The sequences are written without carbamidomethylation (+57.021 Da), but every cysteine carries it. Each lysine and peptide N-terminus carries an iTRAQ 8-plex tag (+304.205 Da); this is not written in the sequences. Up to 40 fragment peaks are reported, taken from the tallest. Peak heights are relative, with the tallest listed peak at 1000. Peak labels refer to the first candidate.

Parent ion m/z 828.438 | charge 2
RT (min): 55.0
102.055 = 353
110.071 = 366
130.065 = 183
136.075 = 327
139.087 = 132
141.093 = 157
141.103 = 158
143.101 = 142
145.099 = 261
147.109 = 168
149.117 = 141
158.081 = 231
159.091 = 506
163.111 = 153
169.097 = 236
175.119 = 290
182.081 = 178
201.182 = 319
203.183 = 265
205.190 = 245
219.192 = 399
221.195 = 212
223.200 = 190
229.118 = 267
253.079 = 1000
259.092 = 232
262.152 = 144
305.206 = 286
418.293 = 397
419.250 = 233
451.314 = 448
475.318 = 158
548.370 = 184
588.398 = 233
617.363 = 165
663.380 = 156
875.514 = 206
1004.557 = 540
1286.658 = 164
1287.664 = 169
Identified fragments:
182.081  y1 +Y
418.293  b1 +L
475.318  b2 +G
588.398  b3 +I
875.514  b6 +TAD
1004.557  b7 +E
102.055  imm E
136.075  imm Y
Candidates:
  LGITADEVEELY, 99%
PTMs: only the fixed ones | Molecular formula: C67[13C]7H118N15[15N]O26 | Calculated monoisotopic mass: 1654.8608 Da | Protein: Large ribosomal subunit protein uL18 (C7M84_023450, A0A3R7MQM8) | Taxon: Penaeus vannamei | Precursor neutral mass: 1654.861 Da

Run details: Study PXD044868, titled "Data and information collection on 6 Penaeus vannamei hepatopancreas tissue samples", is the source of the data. Sampled organism(s): Penaeus vannamei. Sample details: material: hepatopancreas; treatment: white spot syndrome virus infection; time: 12 h post infection. Proteins were digested with trypsin. What were the spectra measured on? Q Exactive HF.